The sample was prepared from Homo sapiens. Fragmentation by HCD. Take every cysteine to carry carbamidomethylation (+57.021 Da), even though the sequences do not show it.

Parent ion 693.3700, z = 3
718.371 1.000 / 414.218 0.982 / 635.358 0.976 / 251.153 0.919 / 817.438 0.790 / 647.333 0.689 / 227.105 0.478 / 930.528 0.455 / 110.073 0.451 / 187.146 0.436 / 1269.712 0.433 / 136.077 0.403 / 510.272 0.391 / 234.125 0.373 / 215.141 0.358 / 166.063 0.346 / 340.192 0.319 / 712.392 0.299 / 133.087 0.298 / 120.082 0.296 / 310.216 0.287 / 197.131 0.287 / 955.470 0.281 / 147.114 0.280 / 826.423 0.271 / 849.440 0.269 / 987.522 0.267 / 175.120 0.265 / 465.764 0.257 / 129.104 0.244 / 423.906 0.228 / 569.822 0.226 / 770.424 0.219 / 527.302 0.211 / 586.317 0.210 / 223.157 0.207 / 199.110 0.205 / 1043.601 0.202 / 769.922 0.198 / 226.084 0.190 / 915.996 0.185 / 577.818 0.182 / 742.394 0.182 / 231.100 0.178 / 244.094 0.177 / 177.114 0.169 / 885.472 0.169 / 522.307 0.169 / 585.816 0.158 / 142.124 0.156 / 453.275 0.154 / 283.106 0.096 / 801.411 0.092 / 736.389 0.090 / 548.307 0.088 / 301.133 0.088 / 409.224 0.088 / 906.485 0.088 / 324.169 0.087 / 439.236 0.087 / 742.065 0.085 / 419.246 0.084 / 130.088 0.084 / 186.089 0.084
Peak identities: 175.120 (y1 +R), 439.236 (y3 +YT), 510.272 (y4 +A), 647.333 (y5 +H), 324.169 (y5²⁺), 718.371 (y6 +A), 817.438 (y7 +V), 409.224 (y7²⁺), 930.528 (y8 +L), 465.764 (y8²⁺), 1043.601 (y9 +L), 522.307 (y9²⁺), 1269.712 (y11 +PE), 635.358 (y11²⁺), 906.485 (y16²⁺), 577.818 (y10-H2O²⁺), 340.192 (internal PEL), 453.275 (internal PELL), 110.073 (immonium H), 136.077 (immonium Y)
Hits: {"HEVGRTEPELLVAHAYTR": 0.99}
Monoisotopic mass: 2077.0705 Da | Bond coverage: 10 of 17 | From protein: Heme oxygenase 1 (HMOX1, P09601) | Position in protein: 119-136 | Species: Homo sapiens | Measured neutral mass: 2077.088 Da | Residues whose order the peaks leave open: H1-E2, V3-E7, P8-E9, Y16-T17